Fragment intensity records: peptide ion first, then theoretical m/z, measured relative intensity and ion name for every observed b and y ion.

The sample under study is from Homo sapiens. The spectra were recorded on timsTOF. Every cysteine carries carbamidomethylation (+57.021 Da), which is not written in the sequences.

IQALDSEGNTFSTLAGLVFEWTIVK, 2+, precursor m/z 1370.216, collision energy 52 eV
628.330	482	b_6
646.392	850	y_5
757.373	643	b_7
775.435	448	y_6
1029.485	448	b_10
1191.677	999	y_10
1563.878	402	y_14
1605.776	896	b_16

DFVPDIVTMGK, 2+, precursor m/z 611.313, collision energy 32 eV
263.103	781	b_2
362.171	845	b_3
436.222	999	y_4
459.224	435	b_4
535.291	455	y_5
648.375	500	y_6
763.402	615	y_7
860.455	819	y_8
887.451	371	b_8
959.523	282	y_9

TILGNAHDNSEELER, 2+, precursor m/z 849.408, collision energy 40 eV
499.287	430	b_5
570.325	486	b_6
675.331	439	y_5
707.383	271	b_7
762.363	644	y_6
822.410	896	b_8
876.406	588	y_7
936.453	999	b_9
991.433	896	y_8
1128.492	271	y_9
1199.529	271	y_10
1281.571	579	b_12

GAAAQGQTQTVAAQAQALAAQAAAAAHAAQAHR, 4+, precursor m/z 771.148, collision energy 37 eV
271.140	125	b_4
312.178	197	y_2
383.215	212	y_3
399.199	362	b_5
466.744	209	y_9^2
502.263	414	y_10^2
511.274	122	y_4
573.300	280	y_12^2
582.311	202	y_5
584.279	477	b_7
637.329	296	y_13^2
653.348	251	y_6
672.848	383	y_14^2
685.326	282	b_8
708.366	999	y_15^2
764.908	172	y_16^2
790.407	73	y_7
800.427	489	y_17^2
813.385	209	b_9
861.444	115	y_8
864.456	226	y_18^2
899.975	113	y_19^2
914.433	134	b_10
932.481	545	y_9
964.004	294	y_20^2
999.522	280	y_21^2
1003.518	136	y_10
1013.501	87	b_11
1035.041	197	y_22^2
1074.555	92	y_11
1084.538	197	b_12
1145.592	78	y_12
1155.575	75	b_13
1283.634	101	b_14
1344.688	127	y_14
1415.725	153	y_15
1553.767	176	b_17

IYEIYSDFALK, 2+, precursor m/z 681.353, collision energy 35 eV
260.197	397	y_2
277.155	439	b_2
331.234	217	y_3
406.197	999	b_3
478.302	271	y_4
519.281	686	b_4
593.329	187	y_5
680.361	961	y_6
682.345	587	b_5
843.425	534	y_7
956.509	130	y_8
1085.551	694	y_9
1102.509	122	b_9
1248.615	252	y_10

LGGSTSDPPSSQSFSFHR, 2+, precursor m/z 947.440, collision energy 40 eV
618.273	613	b_7
693.347	306	y_5
780.379	726	y_6
986.443	553	b_11
995.469	280	y_8
1276.607	999	y_11

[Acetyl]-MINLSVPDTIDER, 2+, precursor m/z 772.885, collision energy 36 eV
287.142	37	b_2
304.162	63	y_2
401.185	268	b_3
419.188	46	y_3
514.269	376	b_4
532.273	70	y_4
601.301	90	b_5
633.320	36	y_5
700.370	52	b_6
748.347	46	y_6
845.400	999	y_7
912.450	91	b_8
944.468	156	y_8
1013.497	22	b_9
1031.500	178	y_9
1126.581	39	b_10
1144.584	61	y_10
1241.608	42	b_11
1258.627	69	y_11
1370.651	40	b_12
1371.711	26	y_12

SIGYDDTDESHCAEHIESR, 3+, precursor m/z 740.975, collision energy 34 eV
201.123	90	b_2
258.145	190	b_3
262.151	160	y_2
385.693	257	y_6^2
391.194	84	y_3
421.208	111	b_4
421.212	84	y_7^2
501.227	108	y_8^2
504.278	157	y_4
536.235	65	b_5
569.757	163	y_9^2
613.273	108	y_10^2
641.337	182	y_5
651.262	84	b_6
677.794	184	y_11^2
690.754	155	b_12^2
735.307	119	y_12^2
785.831	189	y_13^2
841.416	69	y_7
843.345	176	y_14^2
859.323	155	b_15^2
867.337	60	b_8
900.858	402	y_15^2
915.865	147	b_16^2
982.390	311	y_16^2
1001.447	116	y_8
1010.901	999	y_17^2
1083.411	90	b_10
1225.538	71	y_10